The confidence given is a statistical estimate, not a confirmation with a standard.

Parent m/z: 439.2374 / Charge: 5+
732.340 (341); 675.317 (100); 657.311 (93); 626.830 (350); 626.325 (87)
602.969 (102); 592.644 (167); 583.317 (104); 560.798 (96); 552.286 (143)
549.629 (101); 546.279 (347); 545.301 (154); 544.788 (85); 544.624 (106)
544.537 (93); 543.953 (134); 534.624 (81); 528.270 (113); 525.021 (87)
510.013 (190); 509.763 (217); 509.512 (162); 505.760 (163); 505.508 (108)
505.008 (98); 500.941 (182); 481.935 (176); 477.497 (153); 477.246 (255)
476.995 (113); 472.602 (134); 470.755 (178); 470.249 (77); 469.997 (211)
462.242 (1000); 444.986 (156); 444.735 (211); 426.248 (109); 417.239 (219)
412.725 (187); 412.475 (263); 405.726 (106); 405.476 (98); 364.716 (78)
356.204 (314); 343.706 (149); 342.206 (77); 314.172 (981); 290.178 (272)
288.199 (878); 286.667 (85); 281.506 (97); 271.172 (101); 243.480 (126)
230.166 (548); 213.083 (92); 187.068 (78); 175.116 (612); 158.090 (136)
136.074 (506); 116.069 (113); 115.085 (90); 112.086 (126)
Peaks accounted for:
175.12	y1
288.20	y2
417.24	y3
546.28	y4
675.32	y5
732.34	y6
545.30	y7^2
626.83	y8^2
602.97	y13^3
286.67	b3^2
364.72	b4^2
243.48	b4^3
470.76	b6^2
314.17	b6^3
552.29	b7^2
549.63	b10^3
592.64	b11^3
158.09	y1-NH3
271.17	y2-NH3
528.27	y4-H2O
657.31	y5-H2O
356.20	b4-NH3^2
462.24	b6-NH3^2
187.07	internal-GE
213.08	internal-PD
112.09	immonium R-NH3
136.07	immonium Y
230.17	intact tag
Likeliest peptide: (tmt)-RGERPDYK(tmt)GEEELR
Chance of being right: 99%
Modified residues: a TMT 6/10/11-plex tag on the N-terminus and a TMT 6/10/11-plex tag on K8
Error: -11.2 ppm
Share of listed intensity explained: 62%
Backbone bonds with an ion: 11 of 13
Organism: Mus musculus
Observed mass: 2191.151 Da

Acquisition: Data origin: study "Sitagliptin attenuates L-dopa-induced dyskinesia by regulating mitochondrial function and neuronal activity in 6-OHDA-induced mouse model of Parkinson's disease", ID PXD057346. Sample source (organism): Mus musculus. Sample conditions: run type: fraction series; material: striatum; mixed conditions: vehicle + L-dopa and sitagliptin + L-dopa; fraction: fraction 01. The proteins underwent trypsin digestion. Note that the data were acquired on Orbitrap Exploris 240 with HCD fragmentation.